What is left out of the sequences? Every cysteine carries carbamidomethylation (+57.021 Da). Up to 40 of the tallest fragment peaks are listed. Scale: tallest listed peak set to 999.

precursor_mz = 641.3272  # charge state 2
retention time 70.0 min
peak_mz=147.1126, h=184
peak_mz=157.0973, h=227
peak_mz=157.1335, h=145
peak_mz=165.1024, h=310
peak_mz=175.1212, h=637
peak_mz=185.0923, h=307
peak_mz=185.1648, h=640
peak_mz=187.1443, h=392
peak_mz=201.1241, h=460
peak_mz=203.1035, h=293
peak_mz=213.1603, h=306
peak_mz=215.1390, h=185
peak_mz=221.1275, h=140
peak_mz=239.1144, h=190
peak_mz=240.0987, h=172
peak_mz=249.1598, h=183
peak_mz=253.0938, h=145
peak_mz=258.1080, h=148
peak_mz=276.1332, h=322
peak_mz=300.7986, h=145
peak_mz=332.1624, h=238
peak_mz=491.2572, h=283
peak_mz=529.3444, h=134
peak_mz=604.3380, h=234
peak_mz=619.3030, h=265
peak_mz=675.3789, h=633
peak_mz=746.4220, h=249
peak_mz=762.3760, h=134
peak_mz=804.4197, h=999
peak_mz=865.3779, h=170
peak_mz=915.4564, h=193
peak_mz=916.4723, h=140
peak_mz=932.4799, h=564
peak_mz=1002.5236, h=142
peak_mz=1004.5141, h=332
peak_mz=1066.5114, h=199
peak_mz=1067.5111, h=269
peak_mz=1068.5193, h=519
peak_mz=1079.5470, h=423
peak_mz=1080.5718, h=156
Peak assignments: 175.12 (y1 +R), 491.26 (y4 +NTT), 604.34 (y5 +L), 675.38 (y6 +A), 804.42 (y7 +E), 932.48 (y8 +Q), 1079.55 (y9 +F), 203.10 (b2 +TT), 915.46 (y8-NH3), 185.09 (b2-H2O), 332.16 (b3-H2O), 240.10 (int. QE-H2O), 258.11 (int. QE), 276.13 (int. FQ)
Peptide candidates:
#1 TTFQEALNTTR (0.99)
PTMs: none
Elemental formula: C54H88N16O20
Intensity explained: 46%
Bond coverage: 7 of 10
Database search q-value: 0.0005
Protein: Ring finger protein 213 (Rnf213, A0A8I6AKP6)
Measured neutral mass: 1280.640 Da
Order taken from the database: N8-T10

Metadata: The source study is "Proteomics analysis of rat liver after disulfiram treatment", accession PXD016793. Source species: Rattus norvegicus. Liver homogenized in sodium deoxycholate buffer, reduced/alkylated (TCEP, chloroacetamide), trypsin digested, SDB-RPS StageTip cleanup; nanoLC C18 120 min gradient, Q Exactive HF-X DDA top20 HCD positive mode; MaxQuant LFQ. Digested with trypsin. The technique used to fragment the peptides was HCD.